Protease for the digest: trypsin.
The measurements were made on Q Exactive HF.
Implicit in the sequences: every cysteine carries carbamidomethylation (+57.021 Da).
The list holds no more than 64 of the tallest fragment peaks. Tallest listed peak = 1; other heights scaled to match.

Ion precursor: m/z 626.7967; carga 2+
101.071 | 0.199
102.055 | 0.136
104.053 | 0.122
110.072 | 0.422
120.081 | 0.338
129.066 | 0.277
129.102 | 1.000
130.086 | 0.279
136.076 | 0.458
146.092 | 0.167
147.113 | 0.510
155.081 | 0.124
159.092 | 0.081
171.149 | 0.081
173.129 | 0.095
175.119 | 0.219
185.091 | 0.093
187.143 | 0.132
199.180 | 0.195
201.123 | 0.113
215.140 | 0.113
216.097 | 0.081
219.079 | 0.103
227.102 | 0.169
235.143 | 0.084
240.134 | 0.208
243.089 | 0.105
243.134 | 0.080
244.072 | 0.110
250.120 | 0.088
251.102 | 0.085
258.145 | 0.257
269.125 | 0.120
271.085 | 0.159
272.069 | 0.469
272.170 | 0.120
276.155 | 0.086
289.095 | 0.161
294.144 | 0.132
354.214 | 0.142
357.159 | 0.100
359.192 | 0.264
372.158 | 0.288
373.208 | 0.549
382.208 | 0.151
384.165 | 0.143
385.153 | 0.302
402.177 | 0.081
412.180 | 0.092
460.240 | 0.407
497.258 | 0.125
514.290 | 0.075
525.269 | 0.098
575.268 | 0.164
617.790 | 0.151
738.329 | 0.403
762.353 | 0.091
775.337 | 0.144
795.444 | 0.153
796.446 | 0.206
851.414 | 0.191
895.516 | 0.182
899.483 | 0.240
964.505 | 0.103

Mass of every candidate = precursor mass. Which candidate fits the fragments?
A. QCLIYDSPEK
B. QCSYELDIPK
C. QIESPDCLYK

QCLIYDSPEK, option A.

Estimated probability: 0.99
Peaks accounted for:
147.113 → y1+
276.155 → y2+
373.208 → y3+
460.240 → y4+
575.268 → y5+
738.329 → y6+
851.414 → y7+
964.505 → y8+
289.095 → b2+
402.177 → b3+
129.102 → y1-H2O+
130.086 → y1-NH3+
258.145 → y2-H2O+
271.085 → b2-H2O+
272.069 → b2-NH3+
384.165 → b3-H2O+
385.153 → b3-NH3+
497.258 → b4-H2O+
775.337 → b6-H2O+
101.071 → a1+
617.790 → prec-H2O++
185.091 → int(SP)
227.102 → int(PE)
102.055 → immonium E
136.076 → immonium Y